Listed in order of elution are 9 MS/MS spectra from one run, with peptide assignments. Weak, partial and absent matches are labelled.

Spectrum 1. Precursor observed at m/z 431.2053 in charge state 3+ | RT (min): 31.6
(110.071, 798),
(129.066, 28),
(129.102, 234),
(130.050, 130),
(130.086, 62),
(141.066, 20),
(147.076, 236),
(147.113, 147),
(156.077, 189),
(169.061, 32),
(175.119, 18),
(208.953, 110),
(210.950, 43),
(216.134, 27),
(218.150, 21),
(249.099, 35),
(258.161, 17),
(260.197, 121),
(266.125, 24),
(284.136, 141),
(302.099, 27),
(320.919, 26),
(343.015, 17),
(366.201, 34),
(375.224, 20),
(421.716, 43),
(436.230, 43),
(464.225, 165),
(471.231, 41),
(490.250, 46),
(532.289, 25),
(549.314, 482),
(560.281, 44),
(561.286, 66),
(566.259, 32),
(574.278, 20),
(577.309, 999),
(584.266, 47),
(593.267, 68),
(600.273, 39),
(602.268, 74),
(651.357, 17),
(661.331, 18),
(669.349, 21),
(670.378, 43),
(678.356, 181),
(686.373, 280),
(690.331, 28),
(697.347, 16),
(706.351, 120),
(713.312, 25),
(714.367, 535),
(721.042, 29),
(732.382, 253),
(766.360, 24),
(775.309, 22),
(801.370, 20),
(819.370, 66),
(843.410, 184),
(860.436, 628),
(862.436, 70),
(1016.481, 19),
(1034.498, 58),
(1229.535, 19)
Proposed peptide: EGASKEEADDIK - fairly high, 90%
Chemical formula: C52H86N14O24; Monoisotopic mass: 1290.5939 Da; Matched intensity: 13%; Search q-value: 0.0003; Order taken from the database: E1-A3, S4-K5
Interpreted peaks:
ion	m/z
y1	147.113
y2	260.197
y3	375.224
y4	490.250
y5	561.286
y6	690.331
y7	819.370
y9	1034.498
y1-H2O	129.102
y1-NH3	130.086
y7-H2O	801.370
y9-H2O	1016.481
b2-H2O	169.061
b6-H2O	584.266
b7-H2O	713.312

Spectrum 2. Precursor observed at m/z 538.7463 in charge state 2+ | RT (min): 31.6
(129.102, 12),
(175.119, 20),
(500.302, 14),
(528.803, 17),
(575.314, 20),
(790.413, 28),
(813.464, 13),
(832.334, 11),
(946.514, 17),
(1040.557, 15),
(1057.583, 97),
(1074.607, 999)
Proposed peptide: C(cam)MVTAEHTK - low, 60%; or another sequence or form - low, 40%
Interpreted peaks:
ion	m/z
y1-H2O	129.102

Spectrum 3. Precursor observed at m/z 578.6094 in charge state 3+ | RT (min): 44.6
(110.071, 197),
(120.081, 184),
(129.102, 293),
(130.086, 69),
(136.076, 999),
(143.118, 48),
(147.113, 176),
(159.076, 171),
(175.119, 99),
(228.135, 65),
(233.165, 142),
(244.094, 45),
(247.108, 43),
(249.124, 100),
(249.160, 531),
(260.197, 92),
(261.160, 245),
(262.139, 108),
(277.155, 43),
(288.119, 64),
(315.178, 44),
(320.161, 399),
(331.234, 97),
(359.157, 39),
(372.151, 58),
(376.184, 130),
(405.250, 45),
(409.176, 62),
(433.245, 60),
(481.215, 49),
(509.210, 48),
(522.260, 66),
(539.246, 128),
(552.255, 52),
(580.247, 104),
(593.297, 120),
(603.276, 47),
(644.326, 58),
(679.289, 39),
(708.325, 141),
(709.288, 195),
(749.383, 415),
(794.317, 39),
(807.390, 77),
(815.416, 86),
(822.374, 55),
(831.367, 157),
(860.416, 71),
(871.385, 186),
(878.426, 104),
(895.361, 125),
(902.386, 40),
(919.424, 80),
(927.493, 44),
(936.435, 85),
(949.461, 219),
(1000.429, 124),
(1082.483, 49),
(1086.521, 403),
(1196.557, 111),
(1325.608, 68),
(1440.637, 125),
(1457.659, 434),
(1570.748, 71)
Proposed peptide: YINEQHAEPLYNDK - high, 99%
Chemical formula: C77H112N20O26; Monoisotopic mass: 1732.8057 Da; Matched intensity: 56%; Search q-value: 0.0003; Order taken from the database: N3-Q5
Interpreted peaks:
ion	m/z
y1	147.113
y2	262.139
y3	376.184
y4	539.246
y6	749.383
y7	878.426
y8	949.461
y9	1086.521
y12	1457.659
y13	1570.748
b2	277.155
b9	1082.483
y1-H2O	129.102
y1-NH3	130.086
y3-NH3	359.157
y7-H2O	860.416
y11-H2O	1325.608
y12-NH3	1440.637
a2	249.160
int IN	228.135
int NE	244.094
int NEQ	372.151
int NEQH	509.210
int PLYND	603.276
imm(H)	110.071
imm(Y)	136.076

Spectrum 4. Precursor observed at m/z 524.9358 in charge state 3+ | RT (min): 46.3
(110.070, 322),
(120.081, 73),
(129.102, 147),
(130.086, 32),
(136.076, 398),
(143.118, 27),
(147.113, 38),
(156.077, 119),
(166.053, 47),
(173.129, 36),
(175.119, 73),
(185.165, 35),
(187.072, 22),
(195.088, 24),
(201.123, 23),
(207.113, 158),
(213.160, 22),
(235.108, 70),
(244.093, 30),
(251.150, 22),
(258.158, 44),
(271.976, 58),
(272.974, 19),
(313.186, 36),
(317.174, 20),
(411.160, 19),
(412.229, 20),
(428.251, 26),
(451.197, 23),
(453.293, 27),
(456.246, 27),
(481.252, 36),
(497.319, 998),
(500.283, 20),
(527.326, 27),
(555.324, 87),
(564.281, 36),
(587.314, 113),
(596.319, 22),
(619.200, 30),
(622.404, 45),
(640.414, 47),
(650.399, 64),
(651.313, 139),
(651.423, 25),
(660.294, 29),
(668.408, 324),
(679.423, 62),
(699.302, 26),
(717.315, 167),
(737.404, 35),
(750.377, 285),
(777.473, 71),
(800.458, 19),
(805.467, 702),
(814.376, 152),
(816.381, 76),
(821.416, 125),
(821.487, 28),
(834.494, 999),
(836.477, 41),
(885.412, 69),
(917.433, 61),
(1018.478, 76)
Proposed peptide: VGEGIVTTVGSSDSHK - fairly high, 90%
Chemical formula: C65H109N19O26; Monoisotopic mass: 1571.7791 Da; Matched intensity: 16%; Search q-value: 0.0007; Order taken from the database: V1-I5, S11-H15
Interpreted peaks:
ion	m/z
y1	147.113
y6	660.294
y7	717.315
y8	816.381
y9	917.433
y10	1018.478
b5	456.246
y1-NH3	130.086
y4-NH3^2	235.108
y7-H2O	699.302
a2	129.102
a5	428.251
imm(H)	110.070

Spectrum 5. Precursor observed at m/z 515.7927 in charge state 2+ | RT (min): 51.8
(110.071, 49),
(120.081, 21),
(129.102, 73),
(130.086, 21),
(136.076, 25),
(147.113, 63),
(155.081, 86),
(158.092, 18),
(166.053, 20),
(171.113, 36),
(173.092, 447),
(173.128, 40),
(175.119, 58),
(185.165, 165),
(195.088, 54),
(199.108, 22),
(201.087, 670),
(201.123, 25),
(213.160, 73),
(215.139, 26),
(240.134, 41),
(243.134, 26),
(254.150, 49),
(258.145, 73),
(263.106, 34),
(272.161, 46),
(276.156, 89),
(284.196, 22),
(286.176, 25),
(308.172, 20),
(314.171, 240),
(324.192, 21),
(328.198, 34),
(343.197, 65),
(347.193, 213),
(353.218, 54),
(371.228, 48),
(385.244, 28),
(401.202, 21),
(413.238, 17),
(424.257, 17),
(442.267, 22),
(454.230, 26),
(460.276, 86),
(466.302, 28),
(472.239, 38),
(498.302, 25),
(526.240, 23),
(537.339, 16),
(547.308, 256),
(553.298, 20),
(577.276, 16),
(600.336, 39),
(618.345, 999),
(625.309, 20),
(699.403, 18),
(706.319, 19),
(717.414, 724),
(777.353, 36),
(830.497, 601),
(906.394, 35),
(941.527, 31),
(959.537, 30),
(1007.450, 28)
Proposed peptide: AELVASIAEK - high, 99%
Chemical formula: C45H79N11O16; Monoisotopic mass: 1029.5706 Da; Matched intensity: 86%; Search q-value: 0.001; Order taken from the database: none
Interpreted peaks:
ion	m/z
y1	147.113
y2	276.156
y3	347.193
y4	460.276
y5	547.308
y6	618.345
y7	717.414
y8	830.497
y9	959.537
b2	201.087
b3	314.171
b4	413.238
y1-H2O	129.102
y1-NH3	130.086
y2-H2O	258.145
y4-H2O	442.267
y6-H2O	600.336
y7-H2O	699.403
y9-H2O	941.527
b6-H2O	553.298
a2	173.092
a3	286.176
a4	385.244
int VA	171.113
int SI-CO	173.128
int LV-CO	185.165
int SI	201.123
int LV	213.160
int EL-CO	215.139
int EL	243.134
int ASI-H2O	254.150
int ASI	272.161
int LVA	284.196
int ASIA	343.197
int LVAS	371.228
int SIAE	401.202

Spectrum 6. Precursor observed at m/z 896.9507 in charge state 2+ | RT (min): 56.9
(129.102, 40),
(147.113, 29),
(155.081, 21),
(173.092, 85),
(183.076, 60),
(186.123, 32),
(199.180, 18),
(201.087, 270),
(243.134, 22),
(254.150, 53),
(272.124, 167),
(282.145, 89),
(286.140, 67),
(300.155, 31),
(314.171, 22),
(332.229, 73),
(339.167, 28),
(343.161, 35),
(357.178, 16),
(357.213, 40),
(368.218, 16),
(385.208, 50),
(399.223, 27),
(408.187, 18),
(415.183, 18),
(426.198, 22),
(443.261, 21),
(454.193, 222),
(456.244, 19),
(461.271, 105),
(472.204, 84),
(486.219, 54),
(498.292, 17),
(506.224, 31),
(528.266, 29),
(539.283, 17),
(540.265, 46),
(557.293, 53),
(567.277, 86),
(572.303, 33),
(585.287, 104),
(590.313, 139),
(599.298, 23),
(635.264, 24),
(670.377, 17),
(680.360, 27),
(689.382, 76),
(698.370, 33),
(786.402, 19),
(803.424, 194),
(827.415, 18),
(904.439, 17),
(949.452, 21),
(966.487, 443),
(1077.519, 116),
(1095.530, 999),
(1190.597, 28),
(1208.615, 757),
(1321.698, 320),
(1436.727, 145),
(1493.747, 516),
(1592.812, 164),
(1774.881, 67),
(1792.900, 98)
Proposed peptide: EAVGDLIEYNVEEGKK - high, 99%
Chemical formula: C78H125N19O29; Monoisotopic mass: 1791.8891 Da; Matched intensity: 92%; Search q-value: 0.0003; Order taken from the database: E1-A2, G14-K15
Interpreted peaks:
ion	m/z
y1	147.113
y3	332.229
y4	461.271
y5	590.313
y6	689.382
y7	803.424
y8	966.487
y9	1095.530
y10	1208.615
y11	1321.698
y12	1436.727
y13	1493.747
y14	1592.812
b2	201.087
b3	300.155
b4	357.178
b5	472.204
b6	585.287
b7	698.370
b8	827.415
y1-H2O	129.102
y4-H2O	443.261
y5-H2O	572.303
y7-NH3	786.402
y9-H2O	1077.519
y10-H2O	1190.597
b2-H2O	183.076
b3-H2O	282.145
b4-H2O	339.167
b5-H2O	454.193
b6-H2O	567.277
b7-H2O	680.360
a2	173.092
a6	557.293
a7	670.377
parent	1792.900
int GK	186.123
int IE	243.134
int VGD	272.124
int GDL	286.140
int NVE	343.161
int VGDL	385.208
int GDLI	399.223
int VEEG	415.183
int EYNV	506.224

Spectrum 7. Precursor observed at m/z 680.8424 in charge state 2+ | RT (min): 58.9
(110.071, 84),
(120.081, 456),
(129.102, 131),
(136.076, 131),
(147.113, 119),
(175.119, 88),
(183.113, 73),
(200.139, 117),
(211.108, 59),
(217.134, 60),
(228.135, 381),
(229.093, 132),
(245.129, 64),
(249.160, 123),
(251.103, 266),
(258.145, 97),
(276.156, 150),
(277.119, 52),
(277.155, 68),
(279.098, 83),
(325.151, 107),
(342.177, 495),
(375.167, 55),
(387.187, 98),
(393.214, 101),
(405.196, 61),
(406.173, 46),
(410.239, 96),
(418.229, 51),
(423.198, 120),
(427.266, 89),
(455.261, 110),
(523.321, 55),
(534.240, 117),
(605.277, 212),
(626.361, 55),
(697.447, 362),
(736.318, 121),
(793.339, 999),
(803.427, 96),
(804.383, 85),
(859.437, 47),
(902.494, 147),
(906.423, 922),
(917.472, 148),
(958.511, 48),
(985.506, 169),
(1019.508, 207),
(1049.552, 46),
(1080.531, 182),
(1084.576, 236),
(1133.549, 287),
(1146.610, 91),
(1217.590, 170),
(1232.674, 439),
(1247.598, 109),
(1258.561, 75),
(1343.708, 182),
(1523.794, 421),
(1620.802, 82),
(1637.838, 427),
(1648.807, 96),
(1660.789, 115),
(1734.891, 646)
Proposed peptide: INNLLGMAEEEK - high, 99%
Chemical formula: C57H97N15O21S; Monoisotopic mass: 1359.6704 Da; Matched intensity: 44%; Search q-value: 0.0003; Order taken from the database: none
Interpreted peaks:
ion	m/z
y1	147.113
y2	276.156
y3	405.196
y4	534.240
y5	605.277
y6	736.318
y7	793.339
y8	906.423
y9	1019.508
y10	1133.549
y11	1247.598
b2	228.135
b3	342.177
b4	455.261
y1-H2O	129.102
y2-H2O	258.145
y3-H2O	387.187
b2-NH3	211.108
b3-NH3	325.151
a2	200.139
a4	427.266
int NN	229.093
Apparently also in the isolation window: DYVGADSLHYLSEEGVQR, charge 3, m/z 679.99; its peaks: y1 175.119, b2 279.098, y7 804.383, y8 917.472, y9 1080.531, y10 1217.590, y15 1660.789

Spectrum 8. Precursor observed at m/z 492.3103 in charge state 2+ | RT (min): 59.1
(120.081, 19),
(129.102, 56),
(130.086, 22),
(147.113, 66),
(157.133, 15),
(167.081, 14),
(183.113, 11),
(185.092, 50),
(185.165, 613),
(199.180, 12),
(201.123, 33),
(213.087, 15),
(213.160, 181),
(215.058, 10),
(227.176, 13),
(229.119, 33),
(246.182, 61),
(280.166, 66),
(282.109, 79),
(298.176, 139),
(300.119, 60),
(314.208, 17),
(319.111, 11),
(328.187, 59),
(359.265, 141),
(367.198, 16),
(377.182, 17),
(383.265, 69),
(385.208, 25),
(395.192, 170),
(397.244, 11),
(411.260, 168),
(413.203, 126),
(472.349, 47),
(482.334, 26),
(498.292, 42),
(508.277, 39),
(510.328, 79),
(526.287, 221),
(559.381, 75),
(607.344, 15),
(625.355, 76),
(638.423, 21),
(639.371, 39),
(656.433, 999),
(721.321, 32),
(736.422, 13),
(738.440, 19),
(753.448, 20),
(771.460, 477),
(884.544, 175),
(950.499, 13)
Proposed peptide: VLDPSIIVK - high, 99%
Chemical formula: C46H82N10O13; Monoisotopic mass: 982.6063 Da; Matched intensity: 84%; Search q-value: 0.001; Order taken from the database: none
Interpreted peaks:
ion	m/z
y1	147.113
y2	246.182
y3	359.265
y4	472.349
y5	559.381
y6	656.433
y7	771.460
y8	884.544
b2	213.160
b3	328.187
b6	625.355
b7	738.440
y1-H2O	129.102
y1-NH3	130.086
y6-H2O	638.423
y7-H2O	753.448
b6-H2O	607.344
a2	185.165
int PS-H2O	167.081
int SI-H2O	183.113
int PS	185.092
int II-CO	199.180
int SI	201.123
int DP	213.087
int II	227.176
int LD	229.119
int PSI-H2O	280.166
int DPS-H2O	282.109
int PSI	298.176
int DPS	300.119
int SII	314.208
int PSII	411.260
int LDPS	413.203
int PSIIV	510.328

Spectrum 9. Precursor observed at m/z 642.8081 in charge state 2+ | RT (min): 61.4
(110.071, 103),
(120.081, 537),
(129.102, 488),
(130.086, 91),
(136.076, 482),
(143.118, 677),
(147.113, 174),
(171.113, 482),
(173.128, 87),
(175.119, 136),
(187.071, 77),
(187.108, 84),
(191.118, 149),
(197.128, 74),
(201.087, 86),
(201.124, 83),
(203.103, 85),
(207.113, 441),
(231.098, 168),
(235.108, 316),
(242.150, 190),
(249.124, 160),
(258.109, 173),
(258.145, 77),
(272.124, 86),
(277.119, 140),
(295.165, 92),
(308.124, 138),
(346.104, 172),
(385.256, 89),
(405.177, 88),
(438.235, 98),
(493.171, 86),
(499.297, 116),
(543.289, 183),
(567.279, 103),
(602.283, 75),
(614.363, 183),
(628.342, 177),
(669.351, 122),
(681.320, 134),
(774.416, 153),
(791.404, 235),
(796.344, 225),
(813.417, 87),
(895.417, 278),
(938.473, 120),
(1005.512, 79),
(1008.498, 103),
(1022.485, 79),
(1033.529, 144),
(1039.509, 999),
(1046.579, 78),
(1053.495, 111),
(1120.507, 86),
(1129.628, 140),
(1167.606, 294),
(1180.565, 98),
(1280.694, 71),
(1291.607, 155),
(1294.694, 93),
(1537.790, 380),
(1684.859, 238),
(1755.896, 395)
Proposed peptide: EFIVDFNDTGK - high, 98%
Chemical formula: C58H85N13O20; Monoisotopic mass: 1283.6034 Da; Matched intensity: 20%; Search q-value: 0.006; Order taken from the database: E1-F2, F6-G10
Interpreted peaks:
ion	m/z
y1	147.113
y6	681.320
y7	796.344
y8	895.417
y9	1008.498
b2	277.119
y1-H2O	129.102
y1-NH3	130.086
y2-NH3	187.108
a2	249.124
imm(F)	120.081
Apparently also in the isolation window: AVAFGEALKPEFVEYQK, charge 3, m/z 642.67; its peaks: b2 171.113, b3 242.150, y3 438.235, y4 567.279, y6 813.417, y8 1039.509, y9 1167.606, y10 1280.694, y13 1537.790, y14 1684.859, y15 1755.896

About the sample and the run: Digested with trypsin. What were the spectra measured on? Orbitrap Exploris 480.